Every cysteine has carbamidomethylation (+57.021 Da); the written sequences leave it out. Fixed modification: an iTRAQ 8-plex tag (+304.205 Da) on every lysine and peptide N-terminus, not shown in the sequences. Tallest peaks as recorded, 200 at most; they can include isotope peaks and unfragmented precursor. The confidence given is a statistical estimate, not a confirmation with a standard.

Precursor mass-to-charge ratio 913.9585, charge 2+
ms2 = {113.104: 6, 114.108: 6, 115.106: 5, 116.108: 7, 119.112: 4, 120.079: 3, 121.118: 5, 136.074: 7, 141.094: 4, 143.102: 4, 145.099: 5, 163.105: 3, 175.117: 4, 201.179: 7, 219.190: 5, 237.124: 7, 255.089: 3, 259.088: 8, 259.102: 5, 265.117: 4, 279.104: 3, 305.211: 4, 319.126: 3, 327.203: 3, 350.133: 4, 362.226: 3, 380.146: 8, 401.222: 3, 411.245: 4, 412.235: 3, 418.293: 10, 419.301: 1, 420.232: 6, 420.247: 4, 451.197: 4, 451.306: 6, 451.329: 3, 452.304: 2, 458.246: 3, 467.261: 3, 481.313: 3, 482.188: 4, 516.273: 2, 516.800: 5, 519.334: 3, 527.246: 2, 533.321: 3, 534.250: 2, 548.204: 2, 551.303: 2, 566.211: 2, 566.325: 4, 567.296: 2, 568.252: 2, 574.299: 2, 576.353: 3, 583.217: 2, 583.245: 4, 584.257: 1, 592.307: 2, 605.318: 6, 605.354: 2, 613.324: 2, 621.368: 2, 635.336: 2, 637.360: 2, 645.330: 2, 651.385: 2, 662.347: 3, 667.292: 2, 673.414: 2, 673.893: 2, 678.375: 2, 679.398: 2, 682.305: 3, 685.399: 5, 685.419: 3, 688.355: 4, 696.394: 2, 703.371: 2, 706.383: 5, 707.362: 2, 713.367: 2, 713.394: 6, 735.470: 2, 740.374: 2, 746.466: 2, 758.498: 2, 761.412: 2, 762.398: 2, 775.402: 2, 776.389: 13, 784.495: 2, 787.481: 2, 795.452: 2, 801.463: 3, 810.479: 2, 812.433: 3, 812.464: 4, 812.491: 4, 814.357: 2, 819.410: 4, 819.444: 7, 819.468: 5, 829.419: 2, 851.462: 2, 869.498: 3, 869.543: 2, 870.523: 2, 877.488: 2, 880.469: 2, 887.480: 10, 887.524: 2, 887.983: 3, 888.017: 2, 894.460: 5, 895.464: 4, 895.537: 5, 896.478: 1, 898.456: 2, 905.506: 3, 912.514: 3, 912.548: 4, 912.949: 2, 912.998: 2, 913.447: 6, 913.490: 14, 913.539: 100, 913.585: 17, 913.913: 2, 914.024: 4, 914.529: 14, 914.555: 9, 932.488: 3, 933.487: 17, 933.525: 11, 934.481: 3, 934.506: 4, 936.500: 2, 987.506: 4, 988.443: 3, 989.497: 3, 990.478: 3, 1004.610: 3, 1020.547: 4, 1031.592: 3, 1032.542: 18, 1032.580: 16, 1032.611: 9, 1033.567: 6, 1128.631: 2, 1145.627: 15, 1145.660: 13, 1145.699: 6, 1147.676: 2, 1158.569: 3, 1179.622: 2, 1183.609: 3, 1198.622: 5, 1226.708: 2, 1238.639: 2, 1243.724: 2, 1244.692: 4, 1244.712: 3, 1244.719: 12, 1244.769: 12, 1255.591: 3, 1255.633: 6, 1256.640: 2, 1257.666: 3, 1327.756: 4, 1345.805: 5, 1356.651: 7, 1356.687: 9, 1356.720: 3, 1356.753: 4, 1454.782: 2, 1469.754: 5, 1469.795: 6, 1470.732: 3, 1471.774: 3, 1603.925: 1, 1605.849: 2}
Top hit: DGQTLNVLVTYDAN
Probability correct: 0.99
Explained intensity: 21% | Bonds covered: 9 of 13 | Measured neutral mass: 1825.902 Da | Residues whose order the peaks leave open: G2-Q3, T4-L5, D12-N14
Ion assignments: tag reporter 113.104, tag reporter 114.108, tag reporter 115.106, tag reporter 116.108, tag reporter 119.112, tag reporter 121.118, imm Y 136.074, cleaved tag 305.211, y3 319.126, internal-LNV 327.203, internal-YDA 350.133, internal-TYD 380.146, b1 420.232, y4 482.188, y5-17 566.211, y5 583.245, b3 605.318, y6 682.305, b4-18 688.355, b5 819.444, y8 894.460, y8 13C 895.464, a6 905.506, b6 933.487, y9-18 990.478, b7 1032.580, b8-17 1128.631, b8 1145.660, b9-18 1226.708, b9 1244.719, b10-18 1327.756, b12-18 1605.849

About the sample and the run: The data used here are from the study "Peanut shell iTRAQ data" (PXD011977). Source species: Arachis hypogaea. Recorded for this sample: run type: fraction series; material: shell; extract: high-pH reversed-phase peptide fraction; itraq channels: mixed treatment conditions. The digesting enzyme was trypsin. Run on TripleTOF 5600.